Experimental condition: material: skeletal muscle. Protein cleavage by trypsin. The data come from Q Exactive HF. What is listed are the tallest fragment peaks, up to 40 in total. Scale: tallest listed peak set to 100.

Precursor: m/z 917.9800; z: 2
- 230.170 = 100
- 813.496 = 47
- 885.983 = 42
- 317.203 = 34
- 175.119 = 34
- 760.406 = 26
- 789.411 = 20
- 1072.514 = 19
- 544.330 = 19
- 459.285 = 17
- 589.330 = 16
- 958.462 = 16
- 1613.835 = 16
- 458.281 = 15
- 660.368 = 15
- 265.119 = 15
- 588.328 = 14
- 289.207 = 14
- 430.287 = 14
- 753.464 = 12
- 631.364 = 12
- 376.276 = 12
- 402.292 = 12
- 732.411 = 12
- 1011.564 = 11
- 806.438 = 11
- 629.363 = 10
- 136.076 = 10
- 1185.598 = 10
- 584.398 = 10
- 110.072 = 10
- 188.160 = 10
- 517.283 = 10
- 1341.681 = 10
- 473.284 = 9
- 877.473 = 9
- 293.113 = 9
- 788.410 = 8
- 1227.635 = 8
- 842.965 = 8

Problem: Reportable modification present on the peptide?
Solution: Yes, the peptide is modified: a TMT 6/10/11-plex tag on the N-terminus and oxidation on M6.

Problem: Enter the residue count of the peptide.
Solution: 14 residues.

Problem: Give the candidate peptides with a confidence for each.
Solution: [TMT6plex]-SLNSEM[Oxidation]DNILANLR
Estimated confidence: 99%
Other possibilities: nothing close

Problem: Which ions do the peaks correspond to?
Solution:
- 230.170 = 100 whole tag
- 813.496 = 47 y7
- 885.983 = 42 precursor-CH4SO(2+)
- 317.203 = 34 b1
- 175.119 = 34 y1
- 760.406 = 26 b5
- 789.411 = 20 n/a
- 1072.514 = 19 b8-CH4SO
- 544.330 = 19 b3
- 459.285 = 17 n/a
- 589.330 = 16 n/a
- 958.462 = 16 n/a
- 1613.835 = 16 n/a
- 458.281 = 15 n/a
- 660.368 = 15 n/a
- 265.119 = 15 n/a
- 588.328 = 14 n/a
- 289.207 = 14 a1
- 430.287 = 14 b2
- 753.464 = 12 n/a
- 631.364 = 12 b4
- 376.276 = 12 n/a
- 402.292 = 12 a2
- 732.411 = 12 a5
- 1011.564 = 11 y9-CH4SO
- 806.438 = 11 n/a
- 629.363 = 10 n/a
- 136.076 = 10 n/a
- 1185.598 = 10 b9-CH4SO
- 584.398 = 10 n/a
- 110.072 = 10 n/a
- 188.160 = 10 n/a
- 517.283 = 10 n/a
- 1341.681 = 10 y12-CH4SO
- 473.284 = 9 y4
- 877.473 = 9 n/a
- 293.113 = 9 n/a
- 788.410 = 8 n/a
- 1227.635 = 8 y11-CH4SO
- 842.965 = 8 n/a

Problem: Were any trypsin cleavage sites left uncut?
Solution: None present.

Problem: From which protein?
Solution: Trifunctional enzyme subunit alpha, mitochondrial (Hadha, Q8BMS1), residues 647 to 660.

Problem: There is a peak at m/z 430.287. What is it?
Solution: m/z 430.287 represents b2, namely the first 2 residues (SL), charge 1+.

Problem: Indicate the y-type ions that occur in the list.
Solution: y1, y4 and y7.